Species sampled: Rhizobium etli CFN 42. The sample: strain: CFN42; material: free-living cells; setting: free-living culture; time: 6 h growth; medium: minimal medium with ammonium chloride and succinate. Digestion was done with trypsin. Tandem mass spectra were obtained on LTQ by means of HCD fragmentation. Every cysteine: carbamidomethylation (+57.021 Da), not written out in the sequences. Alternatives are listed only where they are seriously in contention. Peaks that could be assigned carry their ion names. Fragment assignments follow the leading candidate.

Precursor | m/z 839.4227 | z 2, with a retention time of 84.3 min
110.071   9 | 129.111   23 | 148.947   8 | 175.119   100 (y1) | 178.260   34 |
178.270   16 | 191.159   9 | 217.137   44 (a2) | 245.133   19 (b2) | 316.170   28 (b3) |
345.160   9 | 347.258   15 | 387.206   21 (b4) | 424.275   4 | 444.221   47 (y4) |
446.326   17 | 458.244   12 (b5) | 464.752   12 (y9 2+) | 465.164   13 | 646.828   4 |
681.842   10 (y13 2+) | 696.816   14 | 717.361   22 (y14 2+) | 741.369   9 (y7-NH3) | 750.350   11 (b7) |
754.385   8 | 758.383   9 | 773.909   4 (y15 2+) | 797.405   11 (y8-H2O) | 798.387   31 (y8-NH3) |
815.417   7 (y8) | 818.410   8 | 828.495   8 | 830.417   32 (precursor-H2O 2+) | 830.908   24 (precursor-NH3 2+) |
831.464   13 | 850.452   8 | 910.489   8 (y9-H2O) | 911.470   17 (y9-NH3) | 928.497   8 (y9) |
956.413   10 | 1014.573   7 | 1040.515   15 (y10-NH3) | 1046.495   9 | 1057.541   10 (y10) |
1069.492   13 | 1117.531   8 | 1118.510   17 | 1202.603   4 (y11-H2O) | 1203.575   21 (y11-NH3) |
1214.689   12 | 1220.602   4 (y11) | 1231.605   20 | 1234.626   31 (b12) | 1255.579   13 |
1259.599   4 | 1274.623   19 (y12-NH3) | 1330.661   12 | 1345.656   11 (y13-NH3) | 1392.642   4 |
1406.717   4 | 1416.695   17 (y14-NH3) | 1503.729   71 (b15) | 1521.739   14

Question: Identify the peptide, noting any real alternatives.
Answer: {"MIAAAYEIGASRPGDR": "high"}

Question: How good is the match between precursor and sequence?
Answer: The m/z should be 839.4225 in theory, so the error is +0.2 ppm.